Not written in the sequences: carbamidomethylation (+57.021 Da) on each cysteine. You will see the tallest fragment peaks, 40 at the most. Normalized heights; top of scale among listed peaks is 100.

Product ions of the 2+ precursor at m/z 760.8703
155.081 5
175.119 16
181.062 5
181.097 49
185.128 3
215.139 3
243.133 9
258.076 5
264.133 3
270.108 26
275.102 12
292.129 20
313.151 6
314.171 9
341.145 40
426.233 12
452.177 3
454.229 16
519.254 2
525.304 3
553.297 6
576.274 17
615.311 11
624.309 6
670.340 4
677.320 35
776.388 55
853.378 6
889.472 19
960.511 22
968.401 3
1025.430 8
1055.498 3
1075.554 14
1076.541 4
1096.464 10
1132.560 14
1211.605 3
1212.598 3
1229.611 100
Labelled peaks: {"PG internal": 155.081, "y1": 175.119, "AI internal": 185.128, "a2": 264.133, "PGD internal": 270.108, "b2-17": 275.102, "b2": 292.129, "PGDA internal": 341.145, "PGDAI internal": 454.229, "y5": 519.254, "PGDAIV internal": 553.297, "y6": 576.274, "y13^2+": 615.311, "y14-18^2+": 670.340, "y7": 677.320, "y8": 776.388, "y9": 889.472, "y10": 960.511, "y12": 1132.560, "y13-18": 1211.605, "y13-17": 1212.598, "y13": 1229.611}
Match: YQPGDAIVTGATGDR, probability 99%
Modified residues: none; Calculated mass: 1519.7267 Da; Intensity explained: 73%; Bonds covered: 9 of 14; Source protein: PGDYG protein (Rmet_0168, Q1LS22); Location: 44-58; Neutral mass: 1519.726 Da; Stretches of unproven order: Y1-Q2, G4-D5, A11-D14

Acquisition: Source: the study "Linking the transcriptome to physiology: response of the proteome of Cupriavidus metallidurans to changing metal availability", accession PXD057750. The specimen is from Cupriavidus metallidurans CH34. Digest: trypsin. Run on Orbitrap Exploris 480, fragmented with HCD.